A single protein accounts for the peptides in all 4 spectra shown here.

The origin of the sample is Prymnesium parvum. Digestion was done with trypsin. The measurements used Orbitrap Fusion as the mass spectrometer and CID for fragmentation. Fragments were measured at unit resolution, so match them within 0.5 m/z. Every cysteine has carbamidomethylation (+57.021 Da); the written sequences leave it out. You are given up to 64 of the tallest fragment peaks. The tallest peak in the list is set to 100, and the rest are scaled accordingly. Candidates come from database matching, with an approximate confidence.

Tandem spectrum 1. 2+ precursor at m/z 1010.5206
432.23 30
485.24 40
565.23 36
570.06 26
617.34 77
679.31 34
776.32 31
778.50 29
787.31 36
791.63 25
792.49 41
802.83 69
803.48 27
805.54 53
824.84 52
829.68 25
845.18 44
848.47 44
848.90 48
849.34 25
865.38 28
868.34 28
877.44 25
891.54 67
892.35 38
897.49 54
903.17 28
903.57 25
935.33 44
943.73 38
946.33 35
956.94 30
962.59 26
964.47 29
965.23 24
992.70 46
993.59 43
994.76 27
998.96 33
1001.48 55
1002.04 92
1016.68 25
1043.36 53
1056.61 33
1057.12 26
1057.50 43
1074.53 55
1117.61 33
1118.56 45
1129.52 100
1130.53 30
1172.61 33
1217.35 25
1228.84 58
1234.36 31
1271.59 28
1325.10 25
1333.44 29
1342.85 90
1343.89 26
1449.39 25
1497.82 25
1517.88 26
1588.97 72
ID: LIANHENVLNDVANASPTK 0.99
Assigned peaks: 432.23 is y4, 617.34 is y6, 787.31 is y8, 792.49 is b7, 891.54 is b8, 892.35 is b8 13C, 897.49 is y17^2, 1001.48 is p-H2O^2, 1016.68 is y10, 1118.56 is b10, 1129.52 is y11, 1130.53 is y11 13C, 1228.84 is y12, 1342.85 is y13, 1343.89 is y13 13C, 1517.88 is b14, 1588.97 is b15

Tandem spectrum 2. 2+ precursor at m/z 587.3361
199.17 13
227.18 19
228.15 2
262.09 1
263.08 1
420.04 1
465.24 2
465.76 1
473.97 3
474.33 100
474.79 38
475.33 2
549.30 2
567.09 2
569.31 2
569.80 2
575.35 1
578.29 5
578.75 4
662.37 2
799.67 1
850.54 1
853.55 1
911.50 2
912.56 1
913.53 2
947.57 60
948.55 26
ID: LLPSTLEVSSK 0.99
Assigned peaks: 199.17 is a2, 227.18 is b2, 465.24 is y9-H2O^2, 474.33 is y9^2, 578.29 is p-H2O^2, 853.55 is b8, 947.57 is y9, 948.55 is y9 13C

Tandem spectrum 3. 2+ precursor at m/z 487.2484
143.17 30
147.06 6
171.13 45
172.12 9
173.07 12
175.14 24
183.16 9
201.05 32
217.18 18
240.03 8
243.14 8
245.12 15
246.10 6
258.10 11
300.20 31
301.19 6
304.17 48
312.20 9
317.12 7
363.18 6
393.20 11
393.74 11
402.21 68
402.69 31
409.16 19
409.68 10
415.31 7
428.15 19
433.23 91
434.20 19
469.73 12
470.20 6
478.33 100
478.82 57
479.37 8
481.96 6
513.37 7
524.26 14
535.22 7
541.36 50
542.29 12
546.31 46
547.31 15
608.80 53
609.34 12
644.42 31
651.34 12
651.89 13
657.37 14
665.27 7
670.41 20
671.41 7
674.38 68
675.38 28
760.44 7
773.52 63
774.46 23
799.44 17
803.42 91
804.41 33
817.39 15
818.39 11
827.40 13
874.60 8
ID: GIEQLEER 0.99
Assigned peaks: 143.17 is a2, 171.13 is b2, 175.14 is y1, 300.20 is b3, 304.17 is y2, 402.21 is y6^2, 415.31 is y3-H2O, 428.15 is b4, 433.23 is y3, 434.20 is y3 13C, 478.33 is p-H2O^2, 513.37 is a5, 524.26 is b5-NH3, 541.36 is b5, 542.29 is b5 13C, 546.31 is y4, 547.31 is y4 13C, 657.37 is y5-NH3, 670.41 is b6, 671.41 is b6 13C, 674.38 is y5, 675.38 is y5 13C, 799.44 is b7, 803.42 is y6, 804.41 is y6 13C

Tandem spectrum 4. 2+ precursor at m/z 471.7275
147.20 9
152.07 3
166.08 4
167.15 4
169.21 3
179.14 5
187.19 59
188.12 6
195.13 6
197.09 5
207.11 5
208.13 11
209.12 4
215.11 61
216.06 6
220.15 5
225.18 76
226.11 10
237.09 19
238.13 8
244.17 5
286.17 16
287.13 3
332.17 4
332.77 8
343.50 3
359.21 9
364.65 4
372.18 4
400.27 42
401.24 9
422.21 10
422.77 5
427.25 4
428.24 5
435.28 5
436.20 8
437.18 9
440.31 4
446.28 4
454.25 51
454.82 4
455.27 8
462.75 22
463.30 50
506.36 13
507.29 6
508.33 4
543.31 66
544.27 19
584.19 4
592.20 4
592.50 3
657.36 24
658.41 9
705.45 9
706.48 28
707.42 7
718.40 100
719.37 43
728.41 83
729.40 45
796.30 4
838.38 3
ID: DVANPSPDK 0.99
Assigned peaks: 147.20 is y1, 187.19 is a2, 197.09 is b2-H2O, 215.11 is b2, 244.17 is y2-H2O, 286.17 is b3, 359.21 is y3, 372.18 is a4, 400.27 is b4, 401.24 is b4 13C, 428.24 is y4-H2O, 446.28 is y4, 462.75 is p-H2O^2, 543.31 is y5, 544.27 is y5 13C, 657.36 is y6, 658.41 is y6 13C, 728.41 is y7, 729.40 is y7 13C, 796.30 is b8

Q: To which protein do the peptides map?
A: LOV domain-containing protein (AB1Y20_009768, A0AB34K2J2).